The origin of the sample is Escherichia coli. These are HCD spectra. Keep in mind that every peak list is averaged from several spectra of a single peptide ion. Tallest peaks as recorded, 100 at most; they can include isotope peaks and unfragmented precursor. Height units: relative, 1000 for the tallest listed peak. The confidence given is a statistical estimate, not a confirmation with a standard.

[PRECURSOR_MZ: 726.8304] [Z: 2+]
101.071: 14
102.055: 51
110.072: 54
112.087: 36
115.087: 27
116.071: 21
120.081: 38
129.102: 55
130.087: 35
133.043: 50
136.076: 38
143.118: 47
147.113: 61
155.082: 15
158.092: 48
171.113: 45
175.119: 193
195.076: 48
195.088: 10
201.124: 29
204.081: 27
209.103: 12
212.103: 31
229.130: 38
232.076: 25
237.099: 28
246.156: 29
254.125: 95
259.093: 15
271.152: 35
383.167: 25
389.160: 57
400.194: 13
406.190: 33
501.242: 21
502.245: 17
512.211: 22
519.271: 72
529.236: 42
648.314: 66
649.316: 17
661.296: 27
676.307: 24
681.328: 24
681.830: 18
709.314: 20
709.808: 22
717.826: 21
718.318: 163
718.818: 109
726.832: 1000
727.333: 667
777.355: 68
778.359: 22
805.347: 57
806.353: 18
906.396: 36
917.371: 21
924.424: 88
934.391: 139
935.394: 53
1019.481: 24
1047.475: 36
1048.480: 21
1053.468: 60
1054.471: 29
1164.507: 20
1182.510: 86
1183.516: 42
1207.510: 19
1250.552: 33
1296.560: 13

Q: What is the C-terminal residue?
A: Arginine, i.e. R.

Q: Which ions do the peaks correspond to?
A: 102.055 immonium E, 112.087 immonium R-NH3, 120.081 immonium F, 133.043 immonium C(cam), 158.092 y1-NH3+, 175.119 y1+, 204.081 internal C[+57.0215]A-CO, 229.130 y2-NH3+, 232.076 internal C[+57.0215]A, 246.156 y2+, 254.125 b2-NH3+, 259.093 internal EE, 271.152 b2+, 383.167 b3-NH3+, 389.160 y3-NH3+, 400.194 b3+, 406.190 y3+, 501.242 a4+, 512.211 b4-NH3+, 519.271 y4+, 529.236 b4+, 648.314 y5+, 649.316 y5+ M+1, 661.296 y10-NH3++, 676.307 b5+, 717.826 p-H2O++, 718.318 p-NH3++, 718.818 p-NH3++ M+1, 726.832 p++, 727.333 p++ M+1, 777.355 y6+, 778.359 y6+ M+1, 805.347 b6+, 806.353 b6+ M+1, 906.396 a7+, 917.371 b7-NH3+, 924.424 y7+, 934.391 b7+, 935.394 b7+ M+1, 1019.481 a8+, 1047.475 b8+, 1048.480 b8+ M+1, 1053.468 y8+, 1054.471 y8+ M+1, 1164.507 y9-H2O+, 1182.510 y9+, 1183.516 y9+ M+1, 1207.510 b9+

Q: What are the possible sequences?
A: NREEFEEIC[+57.0215]AR - 99%

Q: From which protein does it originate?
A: Carbamoyl phosphate synthase large chain (carB, P00968), residues 184 to 194.

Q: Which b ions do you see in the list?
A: b2, b3, b4, b5, b6, b7, b8 and b9.